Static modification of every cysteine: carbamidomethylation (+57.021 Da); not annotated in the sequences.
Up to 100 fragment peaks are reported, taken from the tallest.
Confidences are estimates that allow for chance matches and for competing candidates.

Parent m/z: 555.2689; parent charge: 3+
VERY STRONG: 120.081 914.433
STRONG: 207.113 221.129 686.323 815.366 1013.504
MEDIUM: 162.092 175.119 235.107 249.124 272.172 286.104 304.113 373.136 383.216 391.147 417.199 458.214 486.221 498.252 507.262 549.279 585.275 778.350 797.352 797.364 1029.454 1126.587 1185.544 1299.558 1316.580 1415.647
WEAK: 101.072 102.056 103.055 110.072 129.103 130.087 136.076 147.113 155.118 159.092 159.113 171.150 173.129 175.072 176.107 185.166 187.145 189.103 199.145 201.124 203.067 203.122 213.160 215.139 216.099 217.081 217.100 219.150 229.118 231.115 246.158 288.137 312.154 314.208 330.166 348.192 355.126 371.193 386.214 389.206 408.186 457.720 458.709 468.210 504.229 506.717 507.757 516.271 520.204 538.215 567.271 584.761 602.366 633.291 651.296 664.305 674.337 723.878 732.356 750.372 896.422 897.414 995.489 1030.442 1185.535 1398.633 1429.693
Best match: FSSDTIVVETSDHAR
ID confidence: very strong
Lower-ranked matches: nothing close
PTMs: none
Formula: C70H110N20O27
Intensity explained: 63%
Bond coverage: 10 of 14
From protein: Major vault protein (Tb927.5.4460, Q57Z03)
Position in protein: 515-529
Observed mass: 1662.785 Da
Residues whose order the peaks leave open: F1-S2, S3-T5, S11-D12
Annotated peaks:
175.119: y1 +R
246.158: y2 +A
383.216: y3 +H
585.275: y5 +SD
686.323: y6 +T
815.366: y7 +E
408.186: y7(2+)
914.433: y8 +V
457.720: y8(2+)
1013.504: y9 +V
1126.587: y10 +I
1429.693: y13 +SDT
235.107: b2 +FS
538.215: b5 +SDT
651.296: b6 +I
750.372: b7 +V
797.352: y7-18
896.422: y8-18
897.414: y8-17
995.489: y9-18
498.252: y9-18(2+)
217.100: b2-18
520.204: b5-18
633.291: b6-18
732.356: b7-18
207.113: a2
171.150: int. VV-28
175.072: int. SS
185.166: int. IV-28
187.145: int. TI-28
199.145: int. VV
201.124: int. VE-28
203.067: int. SD
213.160: int. IV
215.139: int. TI
217.081: int. DT
229.118: int. VE
286.104: int. SDT-18
304.113: int. SDT
312.154: int. DTI-18
314.208: int. TIV
330.166: int. DTI
391.147: int. SSDT
417.199: int. SDTI
102.056: imm E
110.072: imm H
120.081: imm F

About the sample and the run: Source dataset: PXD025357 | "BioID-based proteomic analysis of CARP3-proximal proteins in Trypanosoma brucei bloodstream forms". The sample material stems from Trypanosoma brucei. The sample: material: cells; time: bloodstream form. The proteins were cleaved with trypsin. The peptides were measured on Q Exactive. Peaks come from MaxQuant's processed lists, in which most multiply charged fragments are given as 1+.